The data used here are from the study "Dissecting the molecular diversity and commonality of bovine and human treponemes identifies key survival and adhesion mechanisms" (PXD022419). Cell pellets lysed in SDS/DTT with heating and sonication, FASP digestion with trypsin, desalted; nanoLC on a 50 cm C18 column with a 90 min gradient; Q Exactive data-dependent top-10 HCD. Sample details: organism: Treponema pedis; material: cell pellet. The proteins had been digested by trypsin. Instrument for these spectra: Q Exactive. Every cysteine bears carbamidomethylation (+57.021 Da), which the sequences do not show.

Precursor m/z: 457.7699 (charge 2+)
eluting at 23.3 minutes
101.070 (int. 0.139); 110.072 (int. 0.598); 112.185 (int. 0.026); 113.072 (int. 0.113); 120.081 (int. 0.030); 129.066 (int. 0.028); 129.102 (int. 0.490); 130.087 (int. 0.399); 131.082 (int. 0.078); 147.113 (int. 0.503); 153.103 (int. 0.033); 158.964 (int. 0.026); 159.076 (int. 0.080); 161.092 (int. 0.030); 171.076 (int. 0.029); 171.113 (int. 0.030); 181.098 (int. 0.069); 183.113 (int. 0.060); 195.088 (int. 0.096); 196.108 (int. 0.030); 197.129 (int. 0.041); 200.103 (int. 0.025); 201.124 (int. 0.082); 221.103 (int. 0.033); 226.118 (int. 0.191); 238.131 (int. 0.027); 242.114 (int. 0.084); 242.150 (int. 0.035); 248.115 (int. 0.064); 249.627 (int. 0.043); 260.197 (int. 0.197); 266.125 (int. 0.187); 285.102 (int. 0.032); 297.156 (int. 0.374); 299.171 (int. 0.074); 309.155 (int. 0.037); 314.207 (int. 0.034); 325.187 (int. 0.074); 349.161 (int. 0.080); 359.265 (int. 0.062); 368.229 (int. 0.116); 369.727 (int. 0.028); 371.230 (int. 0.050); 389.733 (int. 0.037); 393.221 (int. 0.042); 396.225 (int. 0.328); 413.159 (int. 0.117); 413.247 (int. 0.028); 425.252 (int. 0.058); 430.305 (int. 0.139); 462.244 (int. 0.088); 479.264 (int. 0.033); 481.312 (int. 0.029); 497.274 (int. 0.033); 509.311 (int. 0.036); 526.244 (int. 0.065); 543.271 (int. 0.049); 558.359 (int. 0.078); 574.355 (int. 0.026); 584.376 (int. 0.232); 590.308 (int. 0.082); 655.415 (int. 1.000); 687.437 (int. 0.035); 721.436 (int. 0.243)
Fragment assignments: {"147.113": "y1 +K", "260.197": "y2 +I", "359.265": "y3 +V", "430.305": "y4 +A", "558.359": "y5 +Q", "655.415": "y6 +P", "159.076": "b2 +AS", "129.102": "y1-H2O", "130.087": "y1-NH3", "369.727": "y7-H2O++", "413.247": "y8-H2O++", "242.114": "b3-H2O", "131.082": "a2", "297.156": "internal PQA", "299.171": "internal QAV", "396.225": "internal PQAV", "509.311": "internal PQAVI", "101.070": "imm. Q"}
What it could be:
1. ASTPQAVIK, probability 99%
Modified residues: none; Molecular formula: C40H71N11O13; Precursor mass error: +2.1 ppm; Explained intensity: 54%; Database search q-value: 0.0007; Precursor neutral mass: 913.525 Da; Order taken from the database: A1-S2